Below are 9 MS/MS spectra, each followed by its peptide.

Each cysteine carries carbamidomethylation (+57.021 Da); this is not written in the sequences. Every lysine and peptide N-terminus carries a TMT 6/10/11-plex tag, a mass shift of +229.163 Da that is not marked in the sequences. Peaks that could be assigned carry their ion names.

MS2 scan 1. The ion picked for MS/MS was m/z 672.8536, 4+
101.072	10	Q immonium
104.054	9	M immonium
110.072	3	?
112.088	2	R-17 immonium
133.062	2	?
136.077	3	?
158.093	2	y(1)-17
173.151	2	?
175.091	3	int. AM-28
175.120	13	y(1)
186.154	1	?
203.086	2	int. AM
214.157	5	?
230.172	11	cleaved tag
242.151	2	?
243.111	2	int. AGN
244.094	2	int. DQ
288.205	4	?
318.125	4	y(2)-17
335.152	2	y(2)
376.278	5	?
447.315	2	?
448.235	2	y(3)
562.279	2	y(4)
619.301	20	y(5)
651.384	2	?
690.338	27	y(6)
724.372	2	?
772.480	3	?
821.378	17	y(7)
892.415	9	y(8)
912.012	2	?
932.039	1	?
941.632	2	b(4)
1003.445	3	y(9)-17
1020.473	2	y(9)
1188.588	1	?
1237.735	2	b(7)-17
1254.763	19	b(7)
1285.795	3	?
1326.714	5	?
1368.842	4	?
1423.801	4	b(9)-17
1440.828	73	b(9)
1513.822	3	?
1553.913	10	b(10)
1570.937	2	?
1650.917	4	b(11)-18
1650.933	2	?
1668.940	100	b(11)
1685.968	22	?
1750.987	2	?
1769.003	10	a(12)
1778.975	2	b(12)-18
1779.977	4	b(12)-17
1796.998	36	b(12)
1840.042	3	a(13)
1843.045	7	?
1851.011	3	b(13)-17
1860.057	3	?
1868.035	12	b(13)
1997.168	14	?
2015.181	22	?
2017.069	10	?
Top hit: TKPRPTDADIDQAMAGNLCR
Confidence in the match: 0.99

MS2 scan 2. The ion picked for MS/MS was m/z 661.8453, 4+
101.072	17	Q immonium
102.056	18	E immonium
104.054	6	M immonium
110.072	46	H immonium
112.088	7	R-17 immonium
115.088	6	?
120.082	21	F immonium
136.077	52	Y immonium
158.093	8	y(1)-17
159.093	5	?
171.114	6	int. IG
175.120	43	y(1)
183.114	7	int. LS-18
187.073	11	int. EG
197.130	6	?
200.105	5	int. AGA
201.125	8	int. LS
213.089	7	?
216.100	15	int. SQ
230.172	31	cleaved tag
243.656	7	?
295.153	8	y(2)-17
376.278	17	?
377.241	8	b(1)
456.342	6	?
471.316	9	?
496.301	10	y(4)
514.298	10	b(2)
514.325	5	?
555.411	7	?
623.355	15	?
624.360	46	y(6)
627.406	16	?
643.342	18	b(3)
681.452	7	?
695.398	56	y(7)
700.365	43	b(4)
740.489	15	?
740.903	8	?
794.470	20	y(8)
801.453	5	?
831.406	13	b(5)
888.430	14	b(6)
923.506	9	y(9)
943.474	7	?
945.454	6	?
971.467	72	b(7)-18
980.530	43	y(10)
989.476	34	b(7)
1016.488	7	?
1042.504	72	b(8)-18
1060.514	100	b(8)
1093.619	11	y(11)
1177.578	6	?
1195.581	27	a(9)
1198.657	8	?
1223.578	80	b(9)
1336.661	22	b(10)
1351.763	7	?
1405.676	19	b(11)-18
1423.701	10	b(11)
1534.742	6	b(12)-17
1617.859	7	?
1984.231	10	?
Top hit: FHEGMGTAYLSQIGEVAGAALHR
Confidence in the match: 0.99

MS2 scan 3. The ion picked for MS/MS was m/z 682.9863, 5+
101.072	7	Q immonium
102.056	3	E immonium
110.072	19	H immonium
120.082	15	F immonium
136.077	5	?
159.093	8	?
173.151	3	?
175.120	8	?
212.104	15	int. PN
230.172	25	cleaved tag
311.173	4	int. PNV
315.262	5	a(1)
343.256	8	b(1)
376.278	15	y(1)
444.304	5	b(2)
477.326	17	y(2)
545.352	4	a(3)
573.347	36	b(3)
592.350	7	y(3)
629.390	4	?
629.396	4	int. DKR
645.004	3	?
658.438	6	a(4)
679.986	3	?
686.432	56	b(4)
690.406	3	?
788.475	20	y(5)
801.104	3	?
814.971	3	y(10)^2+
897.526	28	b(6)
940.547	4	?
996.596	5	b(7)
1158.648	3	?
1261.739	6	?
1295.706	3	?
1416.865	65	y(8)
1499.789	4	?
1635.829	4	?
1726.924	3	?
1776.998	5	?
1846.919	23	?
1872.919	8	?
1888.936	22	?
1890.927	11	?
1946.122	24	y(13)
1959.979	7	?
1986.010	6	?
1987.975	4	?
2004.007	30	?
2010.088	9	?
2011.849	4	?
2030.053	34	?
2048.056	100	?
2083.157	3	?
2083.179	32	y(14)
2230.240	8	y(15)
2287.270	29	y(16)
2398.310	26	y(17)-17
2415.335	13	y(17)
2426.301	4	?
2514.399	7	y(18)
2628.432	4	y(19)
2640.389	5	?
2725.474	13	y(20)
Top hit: ITELPNVQGFHGIFPDKRDPVDTK
Confidence in the match: 0.99

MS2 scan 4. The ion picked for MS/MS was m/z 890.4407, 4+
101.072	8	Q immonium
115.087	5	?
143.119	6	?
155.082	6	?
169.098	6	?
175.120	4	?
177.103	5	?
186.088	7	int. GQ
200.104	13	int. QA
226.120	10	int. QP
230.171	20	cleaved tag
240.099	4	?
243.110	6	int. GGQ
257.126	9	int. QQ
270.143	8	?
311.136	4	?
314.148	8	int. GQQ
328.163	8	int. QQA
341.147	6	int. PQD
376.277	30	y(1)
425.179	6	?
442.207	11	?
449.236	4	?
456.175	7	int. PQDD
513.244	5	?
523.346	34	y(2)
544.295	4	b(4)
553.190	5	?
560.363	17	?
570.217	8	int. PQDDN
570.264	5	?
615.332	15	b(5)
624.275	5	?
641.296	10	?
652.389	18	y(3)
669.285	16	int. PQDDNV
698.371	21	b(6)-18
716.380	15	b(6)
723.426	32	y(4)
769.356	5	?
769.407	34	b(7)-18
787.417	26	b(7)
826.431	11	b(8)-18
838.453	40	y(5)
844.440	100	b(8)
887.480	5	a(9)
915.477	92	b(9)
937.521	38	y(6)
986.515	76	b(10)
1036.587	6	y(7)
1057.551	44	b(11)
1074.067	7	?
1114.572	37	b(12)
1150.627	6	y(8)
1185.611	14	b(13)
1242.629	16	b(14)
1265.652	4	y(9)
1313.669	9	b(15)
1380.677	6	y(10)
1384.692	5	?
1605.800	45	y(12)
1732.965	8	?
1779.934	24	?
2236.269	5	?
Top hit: AGEGATAGAAAGAGAAGGQQAQPQDDNVVDAEFK
Confidence in the match: 0.99

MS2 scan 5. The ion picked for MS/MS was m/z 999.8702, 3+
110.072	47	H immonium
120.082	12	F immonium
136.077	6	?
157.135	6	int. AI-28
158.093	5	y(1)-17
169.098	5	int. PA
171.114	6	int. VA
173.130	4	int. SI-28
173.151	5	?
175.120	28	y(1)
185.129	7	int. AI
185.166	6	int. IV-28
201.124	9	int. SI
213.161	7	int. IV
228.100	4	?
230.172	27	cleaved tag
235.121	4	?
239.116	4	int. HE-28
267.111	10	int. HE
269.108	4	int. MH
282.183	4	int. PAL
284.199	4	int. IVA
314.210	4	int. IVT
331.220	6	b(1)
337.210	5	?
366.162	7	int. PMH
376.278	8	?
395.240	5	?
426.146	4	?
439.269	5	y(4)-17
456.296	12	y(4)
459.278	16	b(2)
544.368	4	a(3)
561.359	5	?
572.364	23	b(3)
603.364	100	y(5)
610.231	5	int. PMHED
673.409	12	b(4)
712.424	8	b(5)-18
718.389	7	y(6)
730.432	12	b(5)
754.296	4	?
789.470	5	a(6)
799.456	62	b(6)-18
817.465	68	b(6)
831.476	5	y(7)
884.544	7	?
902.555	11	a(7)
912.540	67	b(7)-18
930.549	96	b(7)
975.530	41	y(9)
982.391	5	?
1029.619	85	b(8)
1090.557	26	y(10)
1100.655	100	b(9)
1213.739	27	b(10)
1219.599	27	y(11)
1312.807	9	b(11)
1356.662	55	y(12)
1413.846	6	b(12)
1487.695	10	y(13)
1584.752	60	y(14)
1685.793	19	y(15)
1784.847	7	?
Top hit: TQITGSIVAIVTPMHEDGSLDFPALR
Confidence in the match: 0.99

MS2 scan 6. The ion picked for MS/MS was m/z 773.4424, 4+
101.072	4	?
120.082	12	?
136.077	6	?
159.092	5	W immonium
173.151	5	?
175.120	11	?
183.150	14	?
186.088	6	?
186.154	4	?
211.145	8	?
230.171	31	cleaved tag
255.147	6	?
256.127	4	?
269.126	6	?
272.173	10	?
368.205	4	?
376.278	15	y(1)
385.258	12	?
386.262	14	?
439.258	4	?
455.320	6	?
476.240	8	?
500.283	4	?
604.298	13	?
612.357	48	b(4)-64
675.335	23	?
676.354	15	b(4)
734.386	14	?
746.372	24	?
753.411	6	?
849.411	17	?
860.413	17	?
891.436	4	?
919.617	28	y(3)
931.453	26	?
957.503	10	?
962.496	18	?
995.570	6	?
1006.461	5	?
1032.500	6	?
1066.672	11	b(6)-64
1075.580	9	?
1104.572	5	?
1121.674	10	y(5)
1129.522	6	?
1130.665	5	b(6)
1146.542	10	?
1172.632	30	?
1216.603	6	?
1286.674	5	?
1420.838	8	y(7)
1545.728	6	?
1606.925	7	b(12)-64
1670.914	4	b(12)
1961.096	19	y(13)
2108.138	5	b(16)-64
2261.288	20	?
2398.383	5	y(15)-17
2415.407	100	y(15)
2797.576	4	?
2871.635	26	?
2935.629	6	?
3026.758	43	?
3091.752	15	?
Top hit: M(+15.99)LADPKPASLGDIWSDWKK
Confidence in the match: 0.90

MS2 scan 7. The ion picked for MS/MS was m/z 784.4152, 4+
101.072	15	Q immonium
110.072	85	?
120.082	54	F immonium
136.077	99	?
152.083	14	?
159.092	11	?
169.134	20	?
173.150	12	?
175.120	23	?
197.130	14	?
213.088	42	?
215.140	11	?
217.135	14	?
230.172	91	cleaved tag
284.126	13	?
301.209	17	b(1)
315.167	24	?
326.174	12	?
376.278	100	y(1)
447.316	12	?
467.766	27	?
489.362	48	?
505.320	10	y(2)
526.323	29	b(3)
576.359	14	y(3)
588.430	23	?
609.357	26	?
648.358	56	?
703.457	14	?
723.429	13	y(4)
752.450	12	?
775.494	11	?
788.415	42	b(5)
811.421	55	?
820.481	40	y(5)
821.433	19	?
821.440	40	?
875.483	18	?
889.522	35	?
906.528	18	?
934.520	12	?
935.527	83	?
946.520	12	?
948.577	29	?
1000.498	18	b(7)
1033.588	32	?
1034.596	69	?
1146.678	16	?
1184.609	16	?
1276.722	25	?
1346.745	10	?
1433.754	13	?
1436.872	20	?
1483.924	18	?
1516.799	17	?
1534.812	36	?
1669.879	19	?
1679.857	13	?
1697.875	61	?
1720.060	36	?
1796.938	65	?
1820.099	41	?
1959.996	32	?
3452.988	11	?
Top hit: APQFDPDLAPDASVSALTFAAPFAEK
Confidence in the match: 0.90

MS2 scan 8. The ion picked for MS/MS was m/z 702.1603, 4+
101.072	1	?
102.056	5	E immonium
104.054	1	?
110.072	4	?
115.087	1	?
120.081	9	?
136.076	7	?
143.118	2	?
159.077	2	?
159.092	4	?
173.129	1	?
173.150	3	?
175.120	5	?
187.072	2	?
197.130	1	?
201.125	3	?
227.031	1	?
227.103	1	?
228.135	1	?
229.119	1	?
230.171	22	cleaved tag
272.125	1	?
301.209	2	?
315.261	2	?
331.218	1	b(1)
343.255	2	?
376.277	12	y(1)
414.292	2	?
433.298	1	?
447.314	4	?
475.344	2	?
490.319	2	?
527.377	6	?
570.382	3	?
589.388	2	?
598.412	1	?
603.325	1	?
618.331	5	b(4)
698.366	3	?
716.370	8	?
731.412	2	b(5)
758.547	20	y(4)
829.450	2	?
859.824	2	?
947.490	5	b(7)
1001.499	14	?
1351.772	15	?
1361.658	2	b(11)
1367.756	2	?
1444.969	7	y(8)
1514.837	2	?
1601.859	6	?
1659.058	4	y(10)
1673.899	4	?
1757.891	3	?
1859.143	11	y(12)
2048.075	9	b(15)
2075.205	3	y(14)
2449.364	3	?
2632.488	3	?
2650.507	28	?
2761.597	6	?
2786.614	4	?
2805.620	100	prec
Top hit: TGTEITDAEVDKTIDILRK
Confidence in the match: 0.90

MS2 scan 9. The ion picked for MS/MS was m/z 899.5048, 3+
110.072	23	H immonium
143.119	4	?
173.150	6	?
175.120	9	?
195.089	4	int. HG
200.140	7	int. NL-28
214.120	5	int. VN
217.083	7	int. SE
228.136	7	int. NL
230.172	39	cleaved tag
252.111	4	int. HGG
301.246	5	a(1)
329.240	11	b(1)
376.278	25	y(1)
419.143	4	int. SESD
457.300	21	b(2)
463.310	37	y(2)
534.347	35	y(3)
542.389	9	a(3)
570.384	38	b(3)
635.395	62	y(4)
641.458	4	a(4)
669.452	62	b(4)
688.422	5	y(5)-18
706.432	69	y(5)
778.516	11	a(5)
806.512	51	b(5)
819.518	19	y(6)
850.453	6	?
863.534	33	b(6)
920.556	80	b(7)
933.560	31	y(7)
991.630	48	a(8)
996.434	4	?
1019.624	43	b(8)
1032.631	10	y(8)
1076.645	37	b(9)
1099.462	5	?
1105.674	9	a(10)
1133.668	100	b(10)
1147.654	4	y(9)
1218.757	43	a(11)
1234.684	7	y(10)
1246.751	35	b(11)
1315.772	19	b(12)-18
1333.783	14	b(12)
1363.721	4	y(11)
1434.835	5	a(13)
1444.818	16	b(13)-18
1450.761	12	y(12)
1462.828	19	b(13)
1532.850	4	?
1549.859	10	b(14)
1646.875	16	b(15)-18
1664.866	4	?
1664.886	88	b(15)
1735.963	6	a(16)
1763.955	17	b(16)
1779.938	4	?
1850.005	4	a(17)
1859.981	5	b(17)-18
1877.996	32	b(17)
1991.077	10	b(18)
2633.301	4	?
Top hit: VQIVHGGVGGISESDVNLATASK
Confidence in the match: 0.99

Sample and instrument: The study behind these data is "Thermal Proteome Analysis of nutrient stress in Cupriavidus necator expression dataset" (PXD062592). Sample origin: Cupriavidus necator H16. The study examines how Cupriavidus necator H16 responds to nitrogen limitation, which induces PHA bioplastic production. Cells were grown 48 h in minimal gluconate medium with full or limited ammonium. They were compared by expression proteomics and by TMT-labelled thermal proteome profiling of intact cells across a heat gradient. The digest was prepared with trypsin. Recorded on Q Exactive. Charge deconvolution was applied to those fragments whose charge was readable.